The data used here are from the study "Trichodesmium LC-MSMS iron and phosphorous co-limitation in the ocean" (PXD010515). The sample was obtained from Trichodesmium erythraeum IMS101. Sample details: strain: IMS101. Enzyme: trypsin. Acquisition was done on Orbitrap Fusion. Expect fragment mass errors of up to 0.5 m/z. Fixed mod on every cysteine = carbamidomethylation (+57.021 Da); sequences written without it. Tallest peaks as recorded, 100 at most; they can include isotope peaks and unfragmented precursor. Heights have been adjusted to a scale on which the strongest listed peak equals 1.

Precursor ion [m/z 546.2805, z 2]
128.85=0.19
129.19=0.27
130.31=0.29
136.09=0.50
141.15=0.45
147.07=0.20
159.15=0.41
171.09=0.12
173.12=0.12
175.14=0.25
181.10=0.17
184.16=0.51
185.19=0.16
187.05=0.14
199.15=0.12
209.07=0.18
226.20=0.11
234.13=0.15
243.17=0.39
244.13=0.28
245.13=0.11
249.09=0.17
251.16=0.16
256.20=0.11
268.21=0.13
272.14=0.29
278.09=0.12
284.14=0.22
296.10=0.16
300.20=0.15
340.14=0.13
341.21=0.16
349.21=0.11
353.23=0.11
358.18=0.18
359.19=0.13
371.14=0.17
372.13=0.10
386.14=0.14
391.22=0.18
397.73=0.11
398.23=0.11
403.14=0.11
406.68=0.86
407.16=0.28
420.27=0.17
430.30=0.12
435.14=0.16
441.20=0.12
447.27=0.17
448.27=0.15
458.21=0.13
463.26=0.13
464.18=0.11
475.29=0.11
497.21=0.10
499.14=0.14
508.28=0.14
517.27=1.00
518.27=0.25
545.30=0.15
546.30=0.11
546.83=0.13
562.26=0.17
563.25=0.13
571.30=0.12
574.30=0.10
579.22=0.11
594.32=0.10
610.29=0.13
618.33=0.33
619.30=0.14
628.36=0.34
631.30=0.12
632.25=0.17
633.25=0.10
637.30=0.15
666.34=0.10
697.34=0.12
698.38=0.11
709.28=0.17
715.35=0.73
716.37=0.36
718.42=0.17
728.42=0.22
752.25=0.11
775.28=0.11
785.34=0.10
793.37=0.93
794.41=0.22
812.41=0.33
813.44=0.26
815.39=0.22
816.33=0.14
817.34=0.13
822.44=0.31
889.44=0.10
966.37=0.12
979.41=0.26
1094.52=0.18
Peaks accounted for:
y1 +K	147.07
y2 +S	234.13
y3 +W	420.27
y4 +P	517.27
y5 +T	618.33
y6 +P	715.35
y7 +P	812.41
y7²⁺	406.68
b2 +(-17.03)-QP	209.07
y1-H2O	129.19
a2	181.10
imm. W	159.15
y4 M+1	518.27
y5 M+1	619.30
y6 M+1	716.37
Ranked matches:
1) (-17.03)-QPAPPTPWSK (99%)
Mods: cyclisation to pyroglutamate on the N-terminus
Error: +1.6 ppm
Protein match: Carboxysome assembly protein CcmM (Tery_3849, Q10XY3)
Species: Trichodesmium erythraeum
Residues whose order the peaks leave open: Q1-P2